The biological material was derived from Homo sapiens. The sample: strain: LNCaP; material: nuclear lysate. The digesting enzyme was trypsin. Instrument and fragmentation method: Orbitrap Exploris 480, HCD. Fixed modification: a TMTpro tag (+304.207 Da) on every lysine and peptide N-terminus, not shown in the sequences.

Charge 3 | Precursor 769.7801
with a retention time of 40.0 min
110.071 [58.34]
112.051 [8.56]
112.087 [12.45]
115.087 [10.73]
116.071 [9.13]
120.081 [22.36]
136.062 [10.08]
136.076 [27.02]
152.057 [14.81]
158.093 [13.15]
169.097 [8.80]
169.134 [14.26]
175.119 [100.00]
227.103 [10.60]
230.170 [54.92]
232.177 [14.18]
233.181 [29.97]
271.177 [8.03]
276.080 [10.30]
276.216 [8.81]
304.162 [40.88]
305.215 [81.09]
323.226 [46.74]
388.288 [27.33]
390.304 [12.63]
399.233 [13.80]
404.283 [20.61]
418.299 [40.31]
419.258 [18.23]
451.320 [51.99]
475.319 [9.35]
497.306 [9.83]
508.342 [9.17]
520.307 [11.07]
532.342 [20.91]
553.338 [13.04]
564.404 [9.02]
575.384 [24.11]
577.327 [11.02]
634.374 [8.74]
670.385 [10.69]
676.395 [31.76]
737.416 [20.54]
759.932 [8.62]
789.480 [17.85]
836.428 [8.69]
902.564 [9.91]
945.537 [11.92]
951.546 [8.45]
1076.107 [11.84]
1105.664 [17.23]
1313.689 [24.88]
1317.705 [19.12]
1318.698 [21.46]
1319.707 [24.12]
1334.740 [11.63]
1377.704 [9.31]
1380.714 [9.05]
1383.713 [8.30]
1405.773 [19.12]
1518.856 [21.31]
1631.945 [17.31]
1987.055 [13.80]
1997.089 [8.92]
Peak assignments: {"y(1) +K": 451.320, "y(2) +L": 564.404, "y(7)": 1105.664, "y(7)++": 553.338, "y(9) +ND": 1334.740, "y(10) +A": 1405.773, "y(11) +L": 1518.856, "y(11)++": 759.932, "y(12) +I": 1631.945, "b(1) +N": 419.258, "b(2) +T": 520.307, "b(3) +G": 577.327, "b(4) +V": 676.395, "b(5) +I": 789.480, "b(6) +L": 902.564, "y(9)-NH3": 1317.705, "int(ERL)": 399.233, "imm R-NH3": 112.087, "tag ion": 305.215, "y(9)-NH3 isotope": 1318.698, "y(9)-NH3 2nd isotope": 1319.707}
Sequence: NTGVILANDANAERLK
P(correct): 0.99
Competing matches: none
Calculated monoisotopic mass: 2306.3203 Da
Precursor error: -0.8 ppm
Intensity explained: 34%
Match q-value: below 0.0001
Protein's organism: Homo sapiens